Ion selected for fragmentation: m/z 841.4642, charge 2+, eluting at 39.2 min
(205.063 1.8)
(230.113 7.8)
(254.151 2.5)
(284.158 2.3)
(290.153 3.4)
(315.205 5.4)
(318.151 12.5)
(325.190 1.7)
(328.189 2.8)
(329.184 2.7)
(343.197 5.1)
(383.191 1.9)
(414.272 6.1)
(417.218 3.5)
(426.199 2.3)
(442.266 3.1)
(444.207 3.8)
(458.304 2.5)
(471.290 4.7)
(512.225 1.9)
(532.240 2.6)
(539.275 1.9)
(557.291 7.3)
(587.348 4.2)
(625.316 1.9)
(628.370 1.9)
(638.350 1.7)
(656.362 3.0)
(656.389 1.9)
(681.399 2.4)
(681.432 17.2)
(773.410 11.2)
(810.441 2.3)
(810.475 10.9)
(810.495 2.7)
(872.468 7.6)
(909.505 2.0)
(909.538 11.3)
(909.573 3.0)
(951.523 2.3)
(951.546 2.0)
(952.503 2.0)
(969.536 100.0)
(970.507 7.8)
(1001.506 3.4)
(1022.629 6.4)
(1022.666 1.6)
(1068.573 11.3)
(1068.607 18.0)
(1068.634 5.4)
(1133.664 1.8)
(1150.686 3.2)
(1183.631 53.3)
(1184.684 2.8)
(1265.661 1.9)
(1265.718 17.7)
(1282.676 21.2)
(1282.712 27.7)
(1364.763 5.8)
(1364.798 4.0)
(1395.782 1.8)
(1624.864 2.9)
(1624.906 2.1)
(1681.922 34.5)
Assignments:
ion	m/z
b2	205.06
b3-CH4SO	254.15
a3	290.15
b3	318.15
int. LGPG	325.19
int. LVD	328.19
y4	414.27
b4	417.22
y5	471.29
b5	532.24
y7	681.43
y8	810.48
b8	872.47
y9	909.54
b9	1001.51
y10	1022.63
y11-NH3	1133.66
y11	1150.69
y12	1265.72
y13	1364.76
parent	1681.92
Sequences that fit:
1. M[+15.9949]GLVDQLVEPLGPGIK (prob. 99%)
PTMs: oxidation on M1 | Formula: C75H128N18O23S | Monoisotopic mass: 1680.9120 Da | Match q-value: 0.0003 | Organism: Mus musculus | Neutral mass: 1680.914 Da | Order taken from the database: M1-G2, P10-L11, P13-K16

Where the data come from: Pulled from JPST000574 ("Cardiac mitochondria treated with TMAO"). This one is from Mus musculus. The study asks whether trimethylamine N-oxide (TMAO), elevated when brown adipose tissue fails in heart failure, impairs cardiac mitochondria. Cardiac mitochondrial fractions from wild-type mice infused with TMAO or PBS were separated by SDS-PAGE; each lane was cut into 7 gel sections and each section digested and injected in duplicate. Cardiac mitochondrial fractions; SDS-PAGE lanes cut into 7 sections, in-gel trypsin digestion; nano-LC (ChromeXP C18 chip, trap and elute, 40 min gradient) coupled to TripleTOF 5600+ via nano-ESI, duplicate injections. Sample details: run type: fraction series; material: cardiac mitochondria; extract: SDS-PAGE in-gel tryptic digest. The peptides result from digestion with trypsin. Mass spectrometer used: TripleTOF 5600.